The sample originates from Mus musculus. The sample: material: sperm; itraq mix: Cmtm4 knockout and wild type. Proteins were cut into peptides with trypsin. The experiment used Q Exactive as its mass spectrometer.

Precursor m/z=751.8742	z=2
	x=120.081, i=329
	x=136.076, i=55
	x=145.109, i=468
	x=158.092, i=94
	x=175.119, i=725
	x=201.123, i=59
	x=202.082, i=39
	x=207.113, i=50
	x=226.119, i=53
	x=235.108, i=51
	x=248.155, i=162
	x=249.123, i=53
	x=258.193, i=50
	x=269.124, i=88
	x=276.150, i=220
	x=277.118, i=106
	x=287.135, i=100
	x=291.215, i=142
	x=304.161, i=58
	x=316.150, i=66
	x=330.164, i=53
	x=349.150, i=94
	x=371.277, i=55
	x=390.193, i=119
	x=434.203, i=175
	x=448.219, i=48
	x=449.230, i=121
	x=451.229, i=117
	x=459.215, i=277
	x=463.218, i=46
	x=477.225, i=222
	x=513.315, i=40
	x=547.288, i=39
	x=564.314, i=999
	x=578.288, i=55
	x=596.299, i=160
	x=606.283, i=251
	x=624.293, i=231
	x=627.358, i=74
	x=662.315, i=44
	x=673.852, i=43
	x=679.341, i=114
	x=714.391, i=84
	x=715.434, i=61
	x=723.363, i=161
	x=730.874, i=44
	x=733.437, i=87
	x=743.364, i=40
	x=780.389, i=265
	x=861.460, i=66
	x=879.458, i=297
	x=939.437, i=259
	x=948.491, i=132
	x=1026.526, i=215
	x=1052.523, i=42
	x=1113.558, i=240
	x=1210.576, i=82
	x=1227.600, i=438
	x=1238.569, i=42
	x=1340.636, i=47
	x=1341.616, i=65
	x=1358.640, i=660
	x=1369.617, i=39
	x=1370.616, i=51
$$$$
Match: [iTRAQ4plex]-MNSFVTDIFER
Match probability: 99%
Lower-ranked matches: none
Mods: an iTRAQ 4-plex tag on the N-terminus
Formula: C64[13C]3H103N16[15N]O20S
Intensity explained: 79%
Bond coverage: 10 of 10
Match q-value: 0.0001
Source protein: Histone H2B type 1-A (H2bc1, P70696)
Protein positions: 64-74
Protein's organism: Mus musculus
Measured neutral mass: 1501.734 Da
Order not fixed by the main ion series: none
Fragment assignments:
mz,ion
564.314,y(4)
175.119,y(1)
145.109,tag ion
1227.600,y(10)
120.081,Imm-F
879.458,y(7)
459.215,b(3)-H2O
780.389,y(6)
939.437,b(7)
606.283,b(4)-H2O
1113.558,y(9)
624.293,b(4)
477.225,b(3)
276.150,b(1)
1026.526,y(8)
434.203,y(3)-NH3
248.155,a(1)
723.363,b(5)
596.299,a(4)
449.230,a(3)
390.193,b(2)
451.229,y(3)
679.341,y(5)
277.118,FE internal
287.135,y(2)-NH3
349.150,NSF internal
158.092,y(1)-NH3
1210.576,y(10)-NH3
316.150,VTD internal
201.123,VT internal
304.161,y(2)
330.164,TDI internal
249.123,FE-CO internal
235.108,SF internal
207.113,SF-CO internal
448.219,NSFV internal
463.218,FVTD internal
662.315,y(5)-NH3
1052.523,b(8)
743.364,parent-NH3²⁺
202.082,NS internal
547.288,y(4)-NH3